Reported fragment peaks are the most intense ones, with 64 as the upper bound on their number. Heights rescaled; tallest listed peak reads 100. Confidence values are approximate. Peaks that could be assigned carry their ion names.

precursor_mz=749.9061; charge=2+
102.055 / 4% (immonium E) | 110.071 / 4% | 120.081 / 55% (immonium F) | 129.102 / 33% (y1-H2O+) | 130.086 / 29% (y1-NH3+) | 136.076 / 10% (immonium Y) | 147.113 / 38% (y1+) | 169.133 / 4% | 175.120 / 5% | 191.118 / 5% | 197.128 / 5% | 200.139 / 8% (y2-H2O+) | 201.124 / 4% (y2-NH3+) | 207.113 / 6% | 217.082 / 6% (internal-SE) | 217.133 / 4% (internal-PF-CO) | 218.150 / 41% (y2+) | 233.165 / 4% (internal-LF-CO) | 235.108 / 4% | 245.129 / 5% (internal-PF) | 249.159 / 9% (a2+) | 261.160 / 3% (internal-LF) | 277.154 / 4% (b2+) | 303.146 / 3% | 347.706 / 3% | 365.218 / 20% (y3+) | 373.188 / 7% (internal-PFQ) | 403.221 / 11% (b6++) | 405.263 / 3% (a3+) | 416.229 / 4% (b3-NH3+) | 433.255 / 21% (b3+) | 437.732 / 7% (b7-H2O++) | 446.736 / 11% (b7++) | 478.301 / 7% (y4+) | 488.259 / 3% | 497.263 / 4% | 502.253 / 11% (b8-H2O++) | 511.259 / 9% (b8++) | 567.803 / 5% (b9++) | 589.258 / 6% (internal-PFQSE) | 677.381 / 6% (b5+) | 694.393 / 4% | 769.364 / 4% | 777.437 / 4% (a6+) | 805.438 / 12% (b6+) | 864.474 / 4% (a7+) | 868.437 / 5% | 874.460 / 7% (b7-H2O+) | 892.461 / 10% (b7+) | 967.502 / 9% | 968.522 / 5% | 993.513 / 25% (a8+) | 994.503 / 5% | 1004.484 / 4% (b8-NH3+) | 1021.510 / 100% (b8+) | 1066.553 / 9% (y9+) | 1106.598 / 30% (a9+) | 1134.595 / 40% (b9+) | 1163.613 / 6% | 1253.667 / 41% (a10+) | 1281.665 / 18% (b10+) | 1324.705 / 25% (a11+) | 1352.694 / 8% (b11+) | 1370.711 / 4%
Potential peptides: {"LYRPFQSELFAK": "confident, 99%"}
Formula: C72H107N17O18; Theoretical neutral mass: 1497.7980 Da; Observed mass: 1497.798 Da; Order taken from the database: L1-Y2, P4-F5

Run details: Sample details: run type: standard. Fragmentation was done with HCD. Material: synthetic peptides.